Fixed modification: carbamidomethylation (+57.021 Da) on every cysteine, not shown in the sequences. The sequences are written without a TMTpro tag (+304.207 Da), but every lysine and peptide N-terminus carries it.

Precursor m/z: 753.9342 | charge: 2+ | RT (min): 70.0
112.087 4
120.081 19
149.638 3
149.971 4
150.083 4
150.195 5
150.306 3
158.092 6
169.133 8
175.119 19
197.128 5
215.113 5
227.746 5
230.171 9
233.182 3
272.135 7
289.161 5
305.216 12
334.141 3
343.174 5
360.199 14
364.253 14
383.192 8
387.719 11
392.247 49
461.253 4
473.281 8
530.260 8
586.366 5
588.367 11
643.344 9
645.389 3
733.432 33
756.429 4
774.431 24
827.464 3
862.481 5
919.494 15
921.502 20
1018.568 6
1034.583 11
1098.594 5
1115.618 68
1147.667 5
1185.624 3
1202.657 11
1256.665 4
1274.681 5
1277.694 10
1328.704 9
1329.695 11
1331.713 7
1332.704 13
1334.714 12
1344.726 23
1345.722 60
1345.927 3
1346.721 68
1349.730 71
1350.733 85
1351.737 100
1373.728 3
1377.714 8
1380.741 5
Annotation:
175.119,y1
289.161,y3
360.199,y4
473.281,y5
586.366,y6
733.432,y7
862.481,y8
919.494,y9
1018.568,y10
1115.618,y11
392.247,b1
588.367,b3
645.389,b4
774.431,b5
921.502,b6
1034.583,b7
1147.667,b8
158.092,y1-NH3
215.113,y2-NH3
272.135,y3-NH3
343.174,y4-NH3
1098.594,y11-NH3
756.429,b5-H2O
364.253,a1
334.141,internal-GEF
383.192,internal-PVGE
530.260,internal-PVGEF
643.344,internal-PVGEFL
112.087,immonium R-NH3
120.081,immonium F
305.216,intact tag
Candidates, best first:
#1 SPVGEFLLAGGR (prob. 0.99)
Modified residues: only the fixed ones | Chemical formula: C62[13C]7H112N16[15N]2O19 | Theoretical neutral mass: 1505.8527 Da | Explained intensity: 42% | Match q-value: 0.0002 | Source protein: Tuberin (TSC2, P49815) | Residues: 1045-1056 | Taxon: Homo sapiens | Order taken from the database: none

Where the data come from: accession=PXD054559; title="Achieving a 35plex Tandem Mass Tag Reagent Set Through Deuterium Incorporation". Material from Homo sapiens was analysed. Conditions of this sample: material: cells. Digestion enzyme: trypsin. Tandem mass spectra were obtained by HCD.